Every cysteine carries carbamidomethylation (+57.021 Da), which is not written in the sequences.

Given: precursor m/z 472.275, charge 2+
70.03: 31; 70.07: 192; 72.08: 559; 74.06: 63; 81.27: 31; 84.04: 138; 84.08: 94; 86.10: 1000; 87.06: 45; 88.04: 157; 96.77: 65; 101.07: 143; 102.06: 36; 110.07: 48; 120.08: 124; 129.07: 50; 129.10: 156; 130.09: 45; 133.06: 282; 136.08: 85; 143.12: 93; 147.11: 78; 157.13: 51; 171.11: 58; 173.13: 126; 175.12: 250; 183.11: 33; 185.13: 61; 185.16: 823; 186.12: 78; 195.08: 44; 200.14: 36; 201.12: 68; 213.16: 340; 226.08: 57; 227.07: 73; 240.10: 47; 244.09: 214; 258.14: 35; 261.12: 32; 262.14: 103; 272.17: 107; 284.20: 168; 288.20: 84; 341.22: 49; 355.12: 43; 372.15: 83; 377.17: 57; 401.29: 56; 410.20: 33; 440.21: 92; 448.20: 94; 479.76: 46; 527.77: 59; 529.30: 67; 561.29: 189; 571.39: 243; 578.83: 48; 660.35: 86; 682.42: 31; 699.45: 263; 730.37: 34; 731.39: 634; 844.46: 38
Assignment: VIAVLADDK
Est. probability: 0.70
Alternative assignments: VIAVIADDK (0.25)
What each peak is, taking the likeliest candidate: {"86.10": "imm(L/I)", "185.16": "a(2)", "731.39": "y(7)", "72.08": "imm(V)", "213.16": "b(2)", "561.29": "y(5)", "284.20": "b(3)", "88.04": "imm(D)", "129.10": "y(1)-H2O", "262.14": "y(2)", "84.08": "imm(K-NH3)", "448.20": "y(4)", "143.12": "int. AV-CO", "660.35": "y(6)", "147.11": "y(1)", "185.13": "int. IA", "171.11": "int. AV", "377.17": "y(3)", "157.13": "int. IA-CO", "130.09": "y(1)-NH3", "844.46": "y(8)"}

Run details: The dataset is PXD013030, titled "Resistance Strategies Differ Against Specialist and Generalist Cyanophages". Experimental condition: organism: Synechococcus; treatment: cyanophage infection. The enzyme used for digestion was trypsin. Spectra from Q Exactive, fragmentation method HCD.